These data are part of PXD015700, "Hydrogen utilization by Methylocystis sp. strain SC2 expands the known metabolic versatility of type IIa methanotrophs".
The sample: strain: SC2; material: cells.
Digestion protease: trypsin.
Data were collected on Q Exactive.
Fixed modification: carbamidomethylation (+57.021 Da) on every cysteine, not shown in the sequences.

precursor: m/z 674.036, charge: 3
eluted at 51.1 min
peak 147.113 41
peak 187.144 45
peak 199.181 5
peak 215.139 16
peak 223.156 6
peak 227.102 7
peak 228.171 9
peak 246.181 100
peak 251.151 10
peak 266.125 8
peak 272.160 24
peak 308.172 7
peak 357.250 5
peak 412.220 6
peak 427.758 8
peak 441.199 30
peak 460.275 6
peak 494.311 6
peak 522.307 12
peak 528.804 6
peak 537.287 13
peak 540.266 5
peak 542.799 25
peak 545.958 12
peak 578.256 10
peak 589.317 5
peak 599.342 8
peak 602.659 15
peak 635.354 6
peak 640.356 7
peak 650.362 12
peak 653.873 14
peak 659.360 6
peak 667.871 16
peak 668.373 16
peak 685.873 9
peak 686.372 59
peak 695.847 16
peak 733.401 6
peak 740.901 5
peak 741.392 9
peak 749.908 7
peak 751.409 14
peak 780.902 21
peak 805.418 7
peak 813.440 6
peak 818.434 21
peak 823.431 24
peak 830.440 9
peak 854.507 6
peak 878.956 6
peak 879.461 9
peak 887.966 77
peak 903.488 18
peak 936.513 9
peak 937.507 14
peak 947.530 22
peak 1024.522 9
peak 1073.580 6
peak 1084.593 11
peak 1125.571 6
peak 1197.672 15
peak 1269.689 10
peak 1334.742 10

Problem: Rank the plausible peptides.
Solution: TLGLHQTPVHLHPEVDVK
Estimated confidence: 99%
Competing matches: none

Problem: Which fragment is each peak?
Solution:
147.113 y1
187.144 a2
215.139 b2
223.156 int LH-CO
227.102 int PE
228.171 y2-H2O
246.181 y2
251.151 int LH
266.125 int HQ
272.160 b3
308.172 int GLH
412.220 y7++
441.199 int PEVD
460.275 y4
494.311 a5
522.307 b5
537.287 y9++
540.266 int PEVDV
542.799 b10++
589.317 y5
599.342 b11++
602.659 y16+++
635.354 y11++
640.356 y17+++
650.362 b6
659.360 b12-NH3++
667.871 b12++
668.373 b12++ isotope
685.873 y12++
686.372 y6
733.401 b7-H2O
740.901 y13-H2O++
741.392 y13-NH3++
749.908 y13++
751.409 b7
805.418 y7-H2O
818.434 y14++
823.431 y7
878.956 b16-H2O++
879.461 b16-NH3++
887.966 b16++
903.488 y16++
936.513 y8
937.507 b17++
947.530 b9
1073.580 y9
1084.593 b10
1197.672 b11
1269.689 y11
1334.742 b12